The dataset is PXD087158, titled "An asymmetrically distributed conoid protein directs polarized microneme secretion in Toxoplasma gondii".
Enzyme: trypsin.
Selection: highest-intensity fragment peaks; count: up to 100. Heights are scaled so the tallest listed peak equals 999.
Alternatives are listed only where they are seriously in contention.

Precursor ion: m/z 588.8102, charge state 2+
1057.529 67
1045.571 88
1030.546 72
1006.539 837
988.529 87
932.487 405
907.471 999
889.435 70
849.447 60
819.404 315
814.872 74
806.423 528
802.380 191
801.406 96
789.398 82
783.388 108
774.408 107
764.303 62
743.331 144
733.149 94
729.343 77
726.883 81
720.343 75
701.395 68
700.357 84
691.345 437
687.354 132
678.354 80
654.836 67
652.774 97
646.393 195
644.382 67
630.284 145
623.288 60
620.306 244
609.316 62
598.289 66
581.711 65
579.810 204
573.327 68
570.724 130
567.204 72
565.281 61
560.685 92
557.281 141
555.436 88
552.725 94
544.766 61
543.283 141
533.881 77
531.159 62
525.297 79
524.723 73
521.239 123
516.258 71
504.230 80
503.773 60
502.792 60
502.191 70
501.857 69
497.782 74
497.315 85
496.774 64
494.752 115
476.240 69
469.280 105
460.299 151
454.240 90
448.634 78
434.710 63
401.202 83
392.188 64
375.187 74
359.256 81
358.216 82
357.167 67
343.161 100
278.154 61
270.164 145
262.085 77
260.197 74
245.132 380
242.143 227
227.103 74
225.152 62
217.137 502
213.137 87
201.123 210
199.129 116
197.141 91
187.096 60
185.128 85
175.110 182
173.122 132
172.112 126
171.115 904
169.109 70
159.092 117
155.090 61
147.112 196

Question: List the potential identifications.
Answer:
1. MLLQAVENMK - firm, 99%

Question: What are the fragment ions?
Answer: 147.11 y(1), 217.14 a(2), 245.13 b(2), 278.15 y(2), 343.16 int(VEN), 358.22 b(3), 401.20 y(7)-H2O²⁺, 521.24 y(4), 579.81 prec-H2O²⁺, 620.31 y(5), 691.35 y(6), 802.38 y(7)-NH3, 819.40 y(7), 932.49 y(8), 1045.57 y(9)
Probably co-isolated: AVVTC[Carbamidomethyl]WTVLK, 2+, precursor 588.83. Ions: 260.20 y(2), 646.39 y(5), 806.42 y(6), 907.47 y(7), 1006.54 y(8), 1030.55 b(9)